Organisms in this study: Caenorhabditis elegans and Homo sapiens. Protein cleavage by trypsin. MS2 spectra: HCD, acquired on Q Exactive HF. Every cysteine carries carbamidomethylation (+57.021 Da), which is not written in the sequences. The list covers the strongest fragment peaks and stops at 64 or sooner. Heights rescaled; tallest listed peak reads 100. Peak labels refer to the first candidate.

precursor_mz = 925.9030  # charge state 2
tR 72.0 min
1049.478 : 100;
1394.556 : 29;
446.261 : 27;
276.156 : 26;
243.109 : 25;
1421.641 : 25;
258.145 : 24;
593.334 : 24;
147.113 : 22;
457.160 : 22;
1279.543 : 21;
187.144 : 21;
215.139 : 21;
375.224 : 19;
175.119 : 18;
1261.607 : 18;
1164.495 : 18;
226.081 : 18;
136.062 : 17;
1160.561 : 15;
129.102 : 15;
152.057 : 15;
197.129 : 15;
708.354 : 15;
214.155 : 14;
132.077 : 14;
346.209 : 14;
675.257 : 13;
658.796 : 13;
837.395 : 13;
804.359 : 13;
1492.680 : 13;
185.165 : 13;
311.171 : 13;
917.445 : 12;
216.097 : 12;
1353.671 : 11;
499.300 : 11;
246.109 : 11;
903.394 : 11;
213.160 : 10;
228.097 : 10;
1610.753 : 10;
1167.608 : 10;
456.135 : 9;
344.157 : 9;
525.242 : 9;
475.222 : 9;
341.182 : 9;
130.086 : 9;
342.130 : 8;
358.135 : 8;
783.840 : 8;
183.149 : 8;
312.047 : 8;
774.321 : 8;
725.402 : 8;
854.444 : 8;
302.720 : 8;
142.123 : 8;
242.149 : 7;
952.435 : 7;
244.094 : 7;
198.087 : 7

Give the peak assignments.
y1 +K 147.113, y2 +E 276.156, y3 +V 375.224, y4 +A 446.261, y5 +F 593.334, y6 +D 708.354, y7 +E 837.395, y8 +D 952.435, y9 +P 1049.478, y9 2+ 525.242, y10 +D 1164.495, y11 +D 1279.543, y12 +D 1394.556, b2 +IT 215.139, y1-H2O 129.102, y1-NH3 130.086, y2-H2O 258.145, b2-H2O 197.129, b3-H2O 311.171, a2 187.144, TN-H2O internal 198.087, TN internal 216.097, NQ internal 243.109, QD internal 244.094, PDE internal 342.130, TNQ internal 344.157, NQD internal 358.135, DPDE internal 457.160, PDEDFA internal 675.257

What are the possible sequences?
ITNQDDDPDEDFAVEK - very high
Likely interfering peptide: QIEQGEAELEAAHTVAR (2+, m/z 926.47): y1 175.119, b2 242.149, y7 725.402, y8 854.444, y11 1167.608, y13 1353.671